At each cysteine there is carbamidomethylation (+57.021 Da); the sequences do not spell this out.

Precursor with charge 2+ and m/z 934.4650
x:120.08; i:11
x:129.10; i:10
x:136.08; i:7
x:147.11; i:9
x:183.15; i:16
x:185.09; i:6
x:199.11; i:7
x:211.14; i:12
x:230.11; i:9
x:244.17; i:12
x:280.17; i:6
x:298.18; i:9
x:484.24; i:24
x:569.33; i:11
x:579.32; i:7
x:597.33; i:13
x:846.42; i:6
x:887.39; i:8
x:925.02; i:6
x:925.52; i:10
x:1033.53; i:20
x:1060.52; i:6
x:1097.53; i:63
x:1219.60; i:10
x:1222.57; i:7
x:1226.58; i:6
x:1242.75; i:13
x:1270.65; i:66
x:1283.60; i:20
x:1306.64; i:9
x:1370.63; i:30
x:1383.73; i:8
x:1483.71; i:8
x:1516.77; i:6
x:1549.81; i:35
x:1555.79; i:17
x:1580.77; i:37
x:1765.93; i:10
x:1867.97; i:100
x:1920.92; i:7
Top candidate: LSSPLSGEPIFM[Oxidation]DSFPK (0.99)
Modified residues: oxidation on M12; Chemical formula: C85H130N18O27S; Monoisotopic mass: 1866.9074 Da; Explained intensity: 44%; Measured neutral mass: 1866.915 Da; Residues the ladder does not order: L1-S3, P9-I10, F11-F15
Identified fragments: 147.11 is y1, 244.17 is y2, 887.39 is y7, 1097.53 is y9, 1226.58 is y10, 1283.60 is y11, 1370.63 is y12, 1483.71 is y13, 1580.77 is y14, 129.10 is y1-H2O, 1033.53 is y9-CH4SO, 1219.60 is y11-CH4SO, 1306.64 is y12-CH4SO, 1516.77 is y14-CH4SO, 280.17 is int(SPL-H2O), 298.18 is int(SPL), 484.24 is int(PLSGE), 120.08 is imm F

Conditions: Organism: Nicotiana benthamiana. Sample details: material: leaf nuclear fractions and isolated Cajal bodies; extract: fluorescence-activated sorted nuclei and particles, crosslink reversed; method: label-free, Orbitrap Exploris 480, top20 HCD; pooled peak list. The sample was digested using trypsin. Multiply charged fragments may be listed at their singly charged m/z, since the data were charge-deconvoluted.